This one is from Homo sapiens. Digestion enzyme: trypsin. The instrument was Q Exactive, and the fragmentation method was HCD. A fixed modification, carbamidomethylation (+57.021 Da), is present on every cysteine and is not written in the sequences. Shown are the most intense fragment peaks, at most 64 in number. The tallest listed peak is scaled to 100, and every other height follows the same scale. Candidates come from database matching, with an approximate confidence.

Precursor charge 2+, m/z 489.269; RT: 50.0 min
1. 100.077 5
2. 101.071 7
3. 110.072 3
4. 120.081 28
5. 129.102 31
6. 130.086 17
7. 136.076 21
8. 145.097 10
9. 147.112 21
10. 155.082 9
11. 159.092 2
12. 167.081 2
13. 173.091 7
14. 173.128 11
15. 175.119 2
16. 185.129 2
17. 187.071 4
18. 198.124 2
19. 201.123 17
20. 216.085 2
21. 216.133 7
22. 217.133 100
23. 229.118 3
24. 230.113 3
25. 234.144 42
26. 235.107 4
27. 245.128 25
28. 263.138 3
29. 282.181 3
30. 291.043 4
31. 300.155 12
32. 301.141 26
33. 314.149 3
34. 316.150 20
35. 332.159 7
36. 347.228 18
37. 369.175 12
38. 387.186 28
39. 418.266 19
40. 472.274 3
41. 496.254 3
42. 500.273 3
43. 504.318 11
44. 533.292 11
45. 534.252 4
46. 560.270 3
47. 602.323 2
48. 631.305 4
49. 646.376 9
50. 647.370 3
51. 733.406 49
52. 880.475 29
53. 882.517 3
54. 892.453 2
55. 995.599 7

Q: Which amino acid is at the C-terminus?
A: Lysine [K].

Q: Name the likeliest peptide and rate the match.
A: PFSLDALSK
Match probability: 99%

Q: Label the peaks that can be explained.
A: 217.133: a2 | 733.406: y7 | 234.144: y2 | 129.102: y1-H2O | 880.475: y8 | 120.081: F immonium | 387.186: SLDA internal | 245.128: b2 | 147.112: y1 | 316.150: SLD internal | 418.266: y4 | 347.228: y3 | 201.123: y4-NH3 2+ | 130.086: y1-NH3 | 300.155: LDA internal | 533.292: y5 | 646.376: y6 | 216.133: y2-H2O | 332.159: b3 | 187.071: DA internal | 631.305: b6 | 235.107: FS internal | 560.270: b5 | 314.149: b3-H2O | 229.118: LD internal | 185.129: AL internal

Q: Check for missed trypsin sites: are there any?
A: None present.

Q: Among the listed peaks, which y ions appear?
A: y1, y2, y3, y4, y5, y6, y7 and y8.